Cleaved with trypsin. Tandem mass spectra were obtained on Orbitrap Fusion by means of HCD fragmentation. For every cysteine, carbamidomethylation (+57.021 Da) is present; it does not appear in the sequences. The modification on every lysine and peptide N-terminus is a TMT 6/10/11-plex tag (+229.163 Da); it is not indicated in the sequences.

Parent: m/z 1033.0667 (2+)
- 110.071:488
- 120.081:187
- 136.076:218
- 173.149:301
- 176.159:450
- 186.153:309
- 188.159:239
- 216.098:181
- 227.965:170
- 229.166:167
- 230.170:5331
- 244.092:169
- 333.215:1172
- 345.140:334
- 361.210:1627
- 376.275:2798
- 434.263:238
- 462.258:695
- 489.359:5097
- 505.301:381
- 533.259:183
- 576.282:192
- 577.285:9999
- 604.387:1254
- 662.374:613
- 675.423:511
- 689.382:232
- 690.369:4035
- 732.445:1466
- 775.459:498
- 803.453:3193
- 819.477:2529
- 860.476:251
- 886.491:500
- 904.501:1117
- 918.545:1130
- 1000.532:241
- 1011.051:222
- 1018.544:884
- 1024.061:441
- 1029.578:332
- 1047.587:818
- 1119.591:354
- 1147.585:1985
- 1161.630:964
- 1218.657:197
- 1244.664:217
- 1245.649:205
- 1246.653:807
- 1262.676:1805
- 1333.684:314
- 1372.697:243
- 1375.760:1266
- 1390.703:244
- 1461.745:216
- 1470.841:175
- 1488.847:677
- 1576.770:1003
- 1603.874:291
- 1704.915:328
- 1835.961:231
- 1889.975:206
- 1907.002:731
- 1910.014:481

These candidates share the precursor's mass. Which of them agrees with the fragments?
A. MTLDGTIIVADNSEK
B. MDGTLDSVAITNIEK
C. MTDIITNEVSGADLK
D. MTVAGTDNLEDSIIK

(C)

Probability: 99%
Labelled peaks:
376.275	y1 +K
489.359	y2 +L
604.387	y3 +D
675.423	y4 +A
732.445	y5 +G
819.477	y6 +S
918.545	y7 +V
1047.587	y8 +E
1161.630	y9 +N
1262.676	y10 +T
1375.760	y11 +I
1488.847	y12 +I
1603.874	y13 +D
1704.915	y14 +T
361.210	b1 +M
462.258	b2 +T
577.285	b3 +D
690.369	b4 +I
803.453	b5 +I
904.501	b6 +T
1018.544	b7 +N
1147.585	b8 +E
1246.653	b9 +V
1333.684	b10 +S
1390.703	b11 +G
1461.745	b12 +A
1576.770	b13 +D
1029.578	y8-H2O
1244.664	y10-H2O
1245.649	y10-NH3
1470.841	y12-H2O
886.491	b6-H2O
1000.532	b7-H2O
1372.697	b11-H2O
333.215	a1
434.263	a2
662.374	a4
775.459	a5
1119.591	a8
1218.657	a9
1024.061	p-H2O++
216.098	TN internal
244.092	NE internal
345.140	TNE internal
230.170	tag ion